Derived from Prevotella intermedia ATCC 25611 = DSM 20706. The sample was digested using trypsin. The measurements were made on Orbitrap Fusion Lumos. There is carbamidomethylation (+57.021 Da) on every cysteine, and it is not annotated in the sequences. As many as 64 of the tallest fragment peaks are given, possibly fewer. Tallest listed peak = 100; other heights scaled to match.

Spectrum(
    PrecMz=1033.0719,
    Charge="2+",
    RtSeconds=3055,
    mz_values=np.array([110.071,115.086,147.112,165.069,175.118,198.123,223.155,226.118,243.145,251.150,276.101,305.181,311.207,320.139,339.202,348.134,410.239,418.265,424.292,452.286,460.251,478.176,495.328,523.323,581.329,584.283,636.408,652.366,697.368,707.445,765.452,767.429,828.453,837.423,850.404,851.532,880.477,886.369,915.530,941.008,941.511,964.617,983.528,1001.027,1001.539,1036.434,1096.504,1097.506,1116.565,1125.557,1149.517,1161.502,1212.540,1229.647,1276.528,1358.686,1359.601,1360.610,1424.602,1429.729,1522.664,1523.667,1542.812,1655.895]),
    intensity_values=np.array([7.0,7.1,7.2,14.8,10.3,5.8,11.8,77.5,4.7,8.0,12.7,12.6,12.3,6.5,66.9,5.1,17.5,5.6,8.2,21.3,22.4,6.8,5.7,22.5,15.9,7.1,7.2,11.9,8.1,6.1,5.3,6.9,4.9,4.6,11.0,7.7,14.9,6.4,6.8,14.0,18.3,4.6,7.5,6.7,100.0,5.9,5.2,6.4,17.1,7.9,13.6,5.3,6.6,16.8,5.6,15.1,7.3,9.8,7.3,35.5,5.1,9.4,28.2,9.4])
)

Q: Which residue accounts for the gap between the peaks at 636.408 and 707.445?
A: The interval measures 71.037 and matches alanine (A), residue mass 71.037.

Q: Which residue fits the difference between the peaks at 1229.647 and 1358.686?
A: The gap equals 129.039 and corresponds to glutamate (E), which has a residue mass of 129.043.

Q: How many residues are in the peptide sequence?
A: Peptide length = 19 residues.

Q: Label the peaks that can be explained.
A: {"y1 +K": 147.112, "y3 +SA": 305.181, "y4 +I": 418.265, "y5 +Y": 581.329, "y7 +SV": 767.429, "y9 +PH": 1001.539, "y10 +D": 1116.565, "y11 +L": 1229.647, "y12 +E": 1358.686, "y13 +A": 1429.729, "y14 +L": 1542.812, "y15 +I": 1655.895, "y15²⁺": 828.453, "y17²⁺ +PQ": 941.008, "b4": 410.239, "b5 +I": 523.323, "b6 +L": 636.408, "b7 +A": 707.445, "y9-H2O": 983.528, "a5": 495.328, "internal PQ-CO": 198.123, "internal PQ": 226.118, "internal LPQ": 339.202, "internal LPQI": 452.286, "internal PHSVY": 584.283, "internal PQILAE": 652.366, "internal PHSVYI": 697.368, "imm(H)": 110.071, "y17²⁺ M+1": 941.511}

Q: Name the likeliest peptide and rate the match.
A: ALPQILAELDPHSVYISAK (99%)

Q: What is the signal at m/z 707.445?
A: At m/z 707.445 the ion is b7, which denotes the first 7 residues (ALPQILA), charge 1+.

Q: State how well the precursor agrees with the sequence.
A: Theory gives m/z 1033.0700; the error is then +1.8 ppm.